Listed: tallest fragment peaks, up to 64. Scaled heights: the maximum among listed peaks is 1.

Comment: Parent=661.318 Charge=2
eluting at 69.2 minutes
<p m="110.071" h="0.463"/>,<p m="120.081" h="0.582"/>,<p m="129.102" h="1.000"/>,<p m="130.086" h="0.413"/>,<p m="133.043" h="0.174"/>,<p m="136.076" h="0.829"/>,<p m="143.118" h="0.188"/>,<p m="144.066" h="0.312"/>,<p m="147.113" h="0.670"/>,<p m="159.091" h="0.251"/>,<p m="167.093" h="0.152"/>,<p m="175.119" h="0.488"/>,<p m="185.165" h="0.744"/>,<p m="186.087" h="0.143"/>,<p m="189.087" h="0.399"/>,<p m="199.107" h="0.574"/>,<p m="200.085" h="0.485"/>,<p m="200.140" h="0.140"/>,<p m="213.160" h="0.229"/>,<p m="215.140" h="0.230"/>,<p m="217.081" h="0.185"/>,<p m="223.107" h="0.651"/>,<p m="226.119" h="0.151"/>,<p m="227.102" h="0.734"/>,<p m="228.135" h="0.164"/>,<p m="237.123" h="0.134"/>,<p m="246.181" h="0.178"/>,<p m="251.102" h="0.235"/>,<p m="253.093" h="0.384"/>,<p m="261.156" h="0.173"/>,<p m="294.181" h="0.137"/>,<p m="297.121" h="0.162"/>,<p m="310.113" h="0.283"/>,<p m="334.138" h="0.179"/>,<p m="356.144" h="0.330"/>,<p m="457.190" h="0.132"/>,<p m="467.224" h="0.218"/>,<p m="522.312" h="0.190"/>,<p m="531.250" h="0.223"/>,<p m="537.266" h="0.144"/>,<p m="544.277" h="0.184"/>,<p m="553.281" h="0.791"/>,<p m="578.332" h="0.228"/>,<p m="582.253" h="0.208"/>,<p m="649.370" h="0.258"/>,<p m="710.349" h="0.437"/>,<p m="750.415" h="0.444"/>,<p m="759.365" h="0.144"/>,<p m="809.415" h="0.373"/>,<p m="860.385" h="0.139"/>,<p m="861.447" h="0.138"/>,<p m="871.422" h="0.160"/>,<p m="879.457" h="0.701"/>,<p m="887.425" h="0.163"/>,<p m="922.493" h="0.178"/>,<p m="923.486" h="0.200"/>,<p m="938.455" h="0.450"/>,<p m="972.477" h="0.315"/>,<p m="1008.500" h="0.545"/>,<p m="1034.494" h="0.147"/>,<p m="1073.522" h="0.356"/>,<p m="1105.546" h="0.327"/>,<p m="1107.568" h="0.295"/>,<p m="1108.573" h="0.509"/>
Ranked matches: {"DTPEETAFNAVK": 0.99}
Modified residues: none
Calculated monoisotopic mass: 1320.6198 Da
Intensity explained: 35%
Bond coverage: 8 of 11
Species: Tenebrio molitor
Precursor neutral mass: 1320.621 Da
Order taken from the database: D1-T2, F8-A10
Fragment ions: {"120.08": "F immonium", "129.10": "y1-H2O", "130.09": "y1-NH3", "147.11": "y1", "189.09": "a2", "217.08": "b2", "246.18": "y2", "356.14": "int PEE", "457.19": "int TPEE", "544.28": "y10-H2O^2", "553.28": "y10^2", "578.33": "y5", "649.37": "y6", "750.42": "y7", "861.45": "y8-H2O", "879.46": "y8", "1008.50": "y9", "1105.55": "y10"}

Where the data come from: The sample was sourced from Tenebrio molitor. Experimental condition: material: ovary; time: 1 days post-eclosion. The protease used was trypsin. How were the spectra acquired? On Q Exactive HF, using HCD.